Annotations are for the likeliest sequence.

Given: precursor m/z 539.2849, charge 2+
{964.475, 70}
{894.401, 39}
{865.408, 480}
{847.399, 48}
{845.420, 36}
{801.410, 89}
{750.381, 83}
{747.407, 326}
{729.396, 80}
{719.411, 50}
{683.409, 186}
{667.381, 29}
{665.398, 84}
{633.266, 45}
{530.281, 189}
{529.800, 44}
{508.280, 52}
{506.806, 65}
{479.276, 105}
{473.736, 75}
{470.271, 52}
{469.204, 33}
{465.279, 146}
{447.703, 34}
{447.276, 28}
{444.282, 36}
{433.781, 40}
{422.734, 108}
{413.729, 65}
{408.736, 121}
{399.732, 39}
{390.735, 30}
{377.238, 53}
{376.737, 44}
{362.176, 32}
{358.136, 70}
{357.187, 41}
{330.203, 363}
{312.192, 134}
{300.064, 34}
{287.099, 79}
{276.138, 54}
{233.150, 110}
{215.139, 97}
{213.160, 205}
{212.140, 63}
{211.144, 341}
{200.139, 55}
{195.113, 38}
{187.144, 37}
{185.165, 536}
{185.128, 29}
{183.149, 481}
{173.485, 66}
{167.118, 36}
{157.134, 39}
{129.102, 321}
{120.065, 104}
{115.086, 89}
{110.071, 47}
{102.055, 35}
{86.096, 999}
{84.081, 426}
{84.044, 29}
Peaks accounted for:
y2 +TL: 233.150
y4 +KM[Oxidation]: 508.280
y7 +GNA: 750.381
y8 +D: 865.408
y9 +V: 964.475
b2 +IV: 213.160
b8: 845.420
b9^2 +T: 473.736
y2-H2O: 215.139
y3-H2O: 362.176
y4-CH4SO: 444.282
y8-CH4SO: 801.410
y8-H2O: 847.399
a2: 185.165
prec-H2O^2: 530.281
internal-DGN: 287.099
internal-DGNA: 358.136
immonium K-NH3: 84.081
immonium L/I: 86.096
Proposed peptides:
1. IVDGNAKM[Oxidation]TL, confident, 99%
Mods: oxidation on M8
Chemical formula: C45H80N12O16S
Error: +1.5 ppm
Intensity explained: 46%
Source protein: Alpha-actinin-4 (ACTN4, O43707)
Residues: 134-143
Order not fixed by the main ion series: G4-A6, K7-M8

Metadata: The specimen is from Homo sapiens. Experimental condition: run type: fraction series; strain: SK-N-MC expressing HLA-A*02:01; material: cells; health: Ewing sarcoma; treatment: interferon gamma; dose: 100 IU/mL; time: 24 h; extract: HLA class I peptides (bb7.2 immunoprecipitation); fraction: 6. Protease treatment was omitted before the peptides were measured. These are HCD spectra acquired on Orbitrap Fusion.